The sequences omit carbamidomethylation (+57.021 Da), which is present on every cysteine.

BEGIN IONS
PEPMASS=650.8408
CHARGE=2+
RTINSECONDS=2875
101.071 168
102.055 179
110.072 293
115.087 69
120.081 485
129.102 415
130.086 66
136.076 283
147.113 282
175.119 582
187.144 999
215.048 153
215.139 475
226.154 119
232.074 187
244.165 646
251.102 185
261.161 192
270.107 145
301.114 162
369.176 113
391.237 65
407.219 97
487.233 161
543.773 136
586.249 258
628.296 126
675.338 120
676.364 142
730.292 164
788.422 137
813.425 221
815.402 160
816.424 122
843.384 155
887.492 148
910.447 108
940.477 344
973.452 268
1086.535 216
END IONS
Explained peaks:
147.113,y1+
244.165,y2+
391.237,y3+
676.364,y6+
813.425,y7+
407.219,y7++
973.452,y8+
487.233,y8++
1086.535,y9+
543.773,y9++
215.139,b2+
910.447,b8+
129.102,y1-H2O+
130.086,y1-NH3+
226.154,y2-H2O+
187.144,a2+
102.055,Imm-E
110.072,Imm-H
120.081,Imm-F
Proposed peptide: TIICHVEGFPK
Match probability: 99%
Chemical formula: C59H93N15O16S
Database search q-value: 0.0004
Species: Homo sapiens
Order taken from the database: T1-I2, V6-G8

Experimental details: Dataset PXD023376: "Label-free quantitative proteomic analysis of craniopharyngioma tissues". The material is from Homo sapiens. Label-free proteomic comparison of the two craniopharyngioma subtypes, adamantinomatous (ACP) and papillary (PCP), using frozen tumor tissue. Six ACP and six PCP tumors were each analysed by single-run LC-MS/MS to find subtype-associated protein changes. Experimental condition: material: tumor tissue; clinical group: adamantinomatous craniopharyngioma. For digestion, trypsin was used. Mass spectrometer: Q Exactive Plus. Fragmentation method: HCD.